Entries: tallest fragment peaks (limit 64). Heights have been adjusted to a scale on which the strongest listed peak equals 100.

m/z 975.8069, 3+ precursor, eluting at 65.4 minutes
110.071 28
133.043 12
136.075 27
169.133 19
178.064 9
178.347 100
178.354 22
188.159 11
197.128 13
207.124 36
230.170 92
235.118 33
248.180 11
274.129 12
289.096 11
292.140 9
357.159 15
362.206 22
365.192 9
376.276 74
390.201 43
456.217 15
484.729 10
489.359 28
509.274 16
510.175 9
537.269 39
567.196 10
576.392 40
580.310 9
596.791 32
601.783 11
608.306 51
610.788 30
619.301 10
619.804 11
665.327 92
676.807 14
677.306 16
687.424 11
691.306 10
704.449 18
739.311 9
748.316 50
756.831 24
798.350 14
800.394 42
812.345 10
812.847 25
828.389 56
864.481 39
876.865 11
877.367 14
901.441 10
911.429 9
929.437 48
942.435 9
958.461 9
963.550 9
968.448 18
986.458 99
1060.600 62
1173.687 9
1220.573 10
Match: [TMT6plex]-C[Carbamidomethyl]FAGYTGPHC[Carbamidomethyl]DQELPVC[Carbamidomethyl]QSLK[TMT6plex]
Conf.: near certain
Molecular formula: C121[13C]8H199N31[15N]2O38S3
Mass error: -1.2 ppm
Share of listed intensity explained: 78%
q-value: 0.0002
Source protein: Stabilin-1 (Stab1, Q8R4Y4)
Residues: 184-204
Stretches of unproven order: P8-H9, C10-D11
What each peak is:
110.071 imm. H
133.043 imm. C(cam)
136.075 imm. Y
169.133 int PV-CO
197.128 int PV
207.124 int PH-CO
230.170 tag ion
235.118 int PH
289.096 int C[Carbamidomethyl]Q
292.140 int GPH
357.159 int PVC[Carbamidomethyl]
362.206 a1+
376.276 y1+
390.201 b1+
489.359 y2+
509.274 a2+
510.175 int PHC[Carbamidomethyl]D
537.269 b2+
576.392 y3+
580.310 a3+
601.783 b9-H2O++
608.306 b3+
610.788 b9++
665.327 b4+
687.424 y4-NH3+
704.449 y4+
739.311 b11-H2O++
748.316 b11++
800.394 a5+
812.345 b12++
828.389 b5+
864.481 y5+
876.865 b13++
877.367 b13++ M+1
901.441 a6+
911.429 b6-H2O+
929.437 b6+
958.461 a7+
963.550 y6+
968.448 b7-H2O+
986.458 b7+
1060.600 y7+
1173.687 y8+
1220.573 b9+

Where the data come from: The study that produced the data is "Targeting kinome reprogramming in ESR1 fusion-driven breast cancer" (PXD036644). Species in the dataset: Homo sapiens and Mus musculus. Protein cleavage by trypsin. Instrument and fragmentation method: LTQ Orbitrap, HCD.